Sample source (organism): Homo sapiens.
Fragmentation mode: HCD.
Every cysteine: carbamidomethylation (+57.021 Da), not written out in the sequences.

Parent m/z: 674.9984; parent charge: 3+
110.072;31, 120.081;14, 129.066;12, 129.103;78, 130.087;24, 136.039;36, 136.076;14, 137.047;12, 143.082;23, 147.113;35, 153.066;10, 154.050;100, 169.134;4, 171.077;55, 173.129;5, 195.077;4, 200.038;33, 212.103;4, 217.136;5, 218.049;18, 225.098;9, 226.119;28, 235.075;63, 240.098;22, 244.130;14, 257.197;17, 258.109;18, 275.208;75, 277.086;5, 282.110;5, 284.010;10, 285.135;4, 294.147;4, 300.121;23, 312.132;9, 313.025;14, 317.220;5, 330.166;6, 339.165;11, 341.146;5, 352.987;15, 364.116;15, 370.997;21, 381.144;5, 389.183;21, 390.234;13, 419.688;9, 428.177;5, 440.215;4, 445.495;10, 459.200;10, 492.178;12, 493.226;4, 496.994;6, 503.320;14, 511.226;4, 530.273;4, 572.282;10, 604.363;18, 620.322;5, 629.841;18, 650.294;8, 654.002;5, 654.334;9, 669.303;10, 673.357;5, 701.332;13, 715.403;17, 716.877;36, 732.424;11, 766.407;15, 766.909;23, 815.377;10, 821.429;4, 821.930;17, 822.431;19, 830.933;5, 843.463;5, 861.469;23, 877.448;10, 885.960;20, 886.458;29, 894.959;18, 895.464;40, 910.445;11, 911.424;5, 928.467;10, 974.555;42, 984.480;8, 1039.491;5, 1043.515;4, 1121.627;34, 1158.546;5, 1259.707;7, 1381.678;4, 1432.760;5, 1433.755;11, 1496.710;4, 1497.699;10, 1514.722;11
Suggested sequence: SM[Oxidation]EQVSSHFLEQTLDKK - 99%
Calculated mass: 2021.9728 Da
Share of listed intensity explained: 53%
Bond coverage: 15 of 16
Protein match: Integrator complex subunit 4 (INTS4, Q96HW7)
Taxon: Homo sapiens
Measured neutral mass: 2021.973 Da
Stretches of unproven order: S1-M2
Identified fragments:
ion	m/z
y1	147.11
y2	275.21
y3	390.23
y4	503.32
y5	604.36
y6	732.42
y7	861.47
y8	974.56
y9	1121.63
y10²⁺	629.84
y11²⁺	673.36
y12	1432.76
y12²⁺	716.88
y13²⁺	766.41
y15²⁺	894.96
b2	235.08
b3	364.12
b4	492.18
y1-H2O	129.10
y1-NH3	130.09
y2-H2O	257.20
y6-NH3	715.40
y7-H2O	843.46
y14-H2O²⁺	821.43
y14-NH3²⁺	821.93
y15-H2O²⁺	885.96
y15-NH3²⁺	886.46
b2-CH4SO	171.08
b3-CH4SO	300.12
b4-CH4SO	428.18
internal-SSH	312.13
internal-TLD	330.17
internal-SSHF	459.20
imm H	110.07
imm F	120.08
y13²⁺ iso1	766.91
y14-NH3²⁺ iso1	822.43